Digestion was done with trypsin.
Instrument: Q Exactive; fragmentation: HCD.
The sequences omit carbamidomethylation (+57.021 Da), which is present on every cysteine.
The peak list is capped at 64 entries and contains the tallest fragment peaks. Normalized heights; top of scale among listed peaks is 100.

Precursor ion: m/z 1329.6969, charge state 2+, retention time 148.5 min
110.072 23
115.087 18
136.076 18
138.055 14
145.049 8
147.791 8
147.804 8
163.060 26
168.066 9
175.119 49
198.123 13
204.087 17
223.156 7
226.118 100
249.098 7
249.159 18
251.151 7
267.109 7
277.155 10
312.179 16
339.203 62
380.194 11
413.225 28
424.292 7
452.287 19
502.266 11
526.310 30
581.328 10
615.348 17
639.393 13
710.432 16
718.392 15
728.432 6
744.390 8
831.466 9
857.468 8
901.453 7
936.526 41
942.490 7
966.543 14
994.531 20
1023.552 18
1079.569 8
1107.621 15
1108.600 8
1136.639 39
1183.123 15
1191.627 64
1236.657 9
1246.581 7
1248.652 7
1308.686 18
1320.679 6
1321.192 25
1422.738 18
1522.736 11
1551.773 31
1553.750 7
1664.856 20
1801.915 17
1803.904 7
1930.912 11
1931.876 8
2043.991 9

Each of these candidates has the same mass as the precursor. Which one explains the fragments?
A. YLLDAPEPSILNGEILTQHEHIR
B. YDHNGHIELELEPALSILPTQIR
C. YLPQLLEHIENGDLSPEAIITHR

C

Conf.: 0.99
Ion assignments: y1+ +R at 175.12 | y2+ +H at 312.18 | y3+ +T at 413.23 | y4+ +I at 526.31 | y5+ +I at 639.39 | y6+ +A at 710.43 | y8+ +PE at 936.53 | y9+ +S at 1023.55 | y10+ +L at 1136.64 | y12+ +GD at 1308.69 | y13+ +N at 1422.74 | y14+ +E at 1551.77 | y15+ +I at 1664.86 | y16+ +H at 1801.92 | y16++ at 901.45 | y21++ at 1191.63 | b2+ +YL at 277.16 | b4+ +PQ at 502.27 | b5+ +L at 615.35 | b6+ +L at 728.43 | b7+ +E at 857.47 | b8+ +H at 994.53 | b9+ +I at 1107.62 | b10+ +E at 1236.66 | b13+ +NGD at 1522.74 | y21-NH3++ at 1183.12 | a2+ at 249.16 | a8+ at 966.54 | precursor-H2O++ at 1320.68 | precursor-NH3++ at 1321.19 | internal PQ-CO at 198.12 | internal HI-CO at 223.16 | internal PQ at 226.12 | internal EH-H2O at 249.10 | internal HI at 251.15 | internal EH at 267.11 | internal LPQ at 339.20 | internal LEH at 380.19 | internal LPQL at 452.29 | internal PQLLE at 581.33 | internal PQLLEH at 718.39 | imm(H) at 110.07 | imm(Y) at 136.08